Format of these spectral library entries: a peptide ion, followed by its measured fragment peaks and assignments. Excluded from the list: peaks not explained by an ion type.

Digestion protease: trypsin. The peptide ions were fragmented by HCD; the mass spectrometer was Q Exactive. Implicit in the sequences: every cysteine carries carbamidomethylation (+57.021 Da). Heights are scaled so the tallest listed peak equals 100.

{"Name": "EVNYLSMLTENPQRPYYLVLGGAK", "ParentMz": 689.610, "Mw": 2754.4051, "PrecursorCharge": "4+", "moz": [191.08, 197.13, 200.14, 201.12, 203.10, 211.11, 215.14, 218.15, 219.08, 228.13, 229.12, 231.10, 250.12, 275.17, 278.11, 325.15, 332.16, 332.19, 343.16, 346.18, 382.22, 391.20, 445.28, 478.23, 487.95, 488.21, 506.22, 544.35, 601.30, 619.31, 657.43, 706.34, 731.41, 779.92, 788.43, 852.96, 903.48, 951.02, 951.52, 960.02, 1025.54, 1060.55, 1069.06, 1069.56, 1080.61], "y": [12, 12, 7, 55, 8, 21, 23, 12, 12, 8, 16, 12, 28, 17, 19, 57, 8, 46, 18, 7, 7, 14, 42, 12, 7, 23, 14, 21, 8, 8, 14, 8, 100, 7, 49, 29, 58, 7, 10, 21, 7, 9, 10, 15, 14], "label": ["internal SM-CO", "internal LT-H2O", "y2-H2O", "a2", "internal TE-CO", "b2-H2O", "internal LT", "y2", "internal SM", "internal LGG", "b2", "internal TE", "internal NY-CO", "y3", "internal NY", "b3-H2O", "internal LSM", "y4", "b3", "internal MLT", "internal PQR", "internal NYL", "y5", "a4", "y13 3+", "b4-H2O", "b4", "y6", "b5-H2O", "b5", "y7", "b6", "y13 2+", "y14-NH3 2+", "y14 2+", "y15 2+", "y16 2+", "y17-H2O 2+", "y17-H2O 2+ M+1", "y17 2+", "y18 2+", "y19-NH3 2+", "y19 2+", "y19 2+ M+1", "y10"]}
Probability correct: 99%

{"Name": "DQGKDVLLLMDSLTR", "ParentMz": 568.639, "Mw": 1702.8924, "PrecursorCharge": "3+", "moz": [158.09, 175.12, 186.12, 187.14, 199.18, 201.12, 215.14, 217.14, 227.17, 244.09, 245.13, 247.07, 259.14, 276.17, 301.15, 328.19, 334.11, 378.70, 389.25, 429.21, 435.24, 441.27, 476.28, 544.24, 573.30, 591.31, 615.31, 643.30, 704.34, 722.35, 728.39, 739.37, 756.39, 835.43, 841.48, 852.45, 869.47, 948.52, 982.55], "y": [5, 23, 3, 5, 16, 6, 7, 12, 8, 10, 5, 5, 10, 9, 4, 6, 5, 4, 8, 4, 4, 4, 66, 12, 5, 88, 4, 25, 5, 100, 5, 4, 51, 51, 4, 4, 36, 14, 6], "label": ["y1-NH3", "y1", "y3-H2O 2+", "internal LT-CO", "internal LL-CO", "internal SL", "internal LT", "internal LM-CO", "internal LL", "b2", "internal LM", "internal MD", "y2-NH3", "y2", "internal GKD", "internal DVL", "internal MDS", "b7 2+", "y3", "b4", "b8 2+", "internal DVLL", "y4", "b5", "y5-H2O", "y5", "a6", "b6", "y6-H2O", "y6", "a7", "b7-NH3", "b7", "y7", "a8", "b8-NH3", "b8", "y8", "b9"]}
Probability correct: 99%